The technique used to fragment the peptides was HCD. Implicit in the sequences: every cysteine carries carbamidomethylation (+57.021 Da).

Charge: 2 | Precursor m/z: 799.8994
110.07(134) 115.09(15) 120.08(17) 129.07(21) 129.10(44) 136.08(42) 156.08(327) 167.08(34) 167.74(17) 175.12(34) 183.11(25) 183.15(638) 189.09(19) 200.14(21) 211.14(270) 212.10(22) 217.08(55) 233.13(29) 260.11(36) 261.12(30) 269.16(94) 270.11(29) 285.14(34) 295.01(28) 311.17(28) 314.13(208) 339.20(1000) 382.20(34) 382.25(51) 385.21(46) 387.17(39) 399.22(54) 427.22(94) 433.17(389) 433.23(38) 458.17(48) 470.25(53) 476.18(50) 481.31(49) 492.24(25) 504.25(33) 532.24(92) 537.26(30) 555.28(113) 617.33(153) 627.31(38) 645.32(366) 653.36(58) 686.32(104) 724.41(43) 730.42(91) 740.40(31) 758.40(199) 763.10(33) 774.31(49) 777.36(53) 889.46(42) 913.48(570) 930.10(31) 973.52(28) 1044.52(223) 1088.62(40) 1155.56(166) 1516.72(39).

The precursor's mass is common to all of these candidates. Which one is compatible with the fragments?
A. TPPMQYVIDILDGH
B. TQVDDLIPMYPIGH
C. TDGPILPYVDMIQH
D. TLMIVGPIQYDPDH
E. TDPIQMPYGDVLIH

Choose E, TDPIQMPYGDVLIH.

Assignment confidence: 0.99
Fragment matches: 156.08 is y1 +H, 269.16 is y2 +I, 382.25 is y3 +L, 481.31 is y4 +V, 653.36 is y6 +GD, 913.48 is y8 +PY, 1044.52 is y9 +M, 217.08 is b2 +TD, 314.13 is b3 +P, 427.22 is b4 +I, 555.28 is b5 +Q, 686.32 is b6 +M, 1155.56 is y10-NH3, 537.26 is b5-H2O, 189.09 is a2, 399.22 is a4, 339.20 is int. PIQ, 385.21 is int. GDVL, 433.17 is int. PYGD, 470.25 is int. PIQM, 532.24 is int. PYGDV, 645.32 is int. PYGDVL, 110.07 is imm H, 136.08 is imm Y